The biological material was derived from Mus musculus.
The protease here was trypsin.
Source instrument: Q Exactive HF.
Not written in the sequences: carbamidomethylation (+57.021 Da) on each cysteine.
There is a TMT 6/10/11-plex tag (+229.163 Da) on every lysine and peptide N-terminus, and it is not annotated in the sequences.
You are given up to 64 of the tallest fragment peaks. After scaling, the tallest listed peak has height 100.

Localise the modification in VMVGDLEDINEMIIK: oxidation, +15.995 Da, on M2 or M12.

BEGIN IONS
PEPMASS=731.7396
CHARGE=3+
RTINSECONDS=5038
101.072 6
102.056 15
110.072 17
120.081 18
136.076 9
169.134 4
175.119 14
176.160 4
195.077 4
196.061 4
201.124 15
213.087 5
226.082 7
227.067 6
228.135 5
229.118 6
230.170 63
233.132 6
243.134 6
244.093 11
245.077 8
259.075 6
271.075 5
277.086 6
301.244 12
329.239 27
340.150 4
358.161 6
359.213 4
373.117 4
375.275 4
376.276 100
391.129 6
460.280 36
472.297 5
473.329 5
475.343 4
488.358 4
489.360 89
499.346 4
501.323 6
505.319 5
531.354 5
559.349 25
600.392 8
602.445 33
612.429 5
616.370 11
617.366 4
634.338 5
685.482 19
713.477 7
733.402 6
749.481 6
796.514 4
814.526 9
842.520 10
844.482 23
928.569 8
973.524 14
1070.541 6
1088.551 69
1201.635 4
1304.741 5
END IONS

The residue carrying it is M12: VMVGDLEDINEM[+15.9949]IIK. The site that agrees with b2 at 460.280, b3 at 559.349 and b8 at 1088.551 is M12 and not M2.

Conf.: near certain
Peak identities:
376.276 → y1
489.360 → y2
602.445 → y3
749.481 → y4
329.239 → b1
460.280 → b2
559.349 → b3
616.370 → b4
844.482 → b6
973.524 → b7
1088.551 → b8
1201.635 → b9
685.482 → y4-CH4SO
814.526 → y5-CH4SO
928.569 → y6-CH4SO
1070.541 → b8-H2O
301.244 → a1
531.354 → a3
201.124 → internal DL-CO
226.082 → internal NE-H2O
227.067 → internal ED-H2O
228.135 → internal IN
229.118 → internal DL
243.134 → internal LE
244.093 → internal NE
245.077 → internal ED
259.075 → internal EM[+15.9949]-H2O
277.086 → internal EM[+15.9949]
340.150 → internal DLE-H2O
358.161 → internal DLE
373.117 → internal NEM[+15.9949]-H2O
391.129 → internal NEM[+15.9949]
102.056 → E immonium
230.170 → tag ion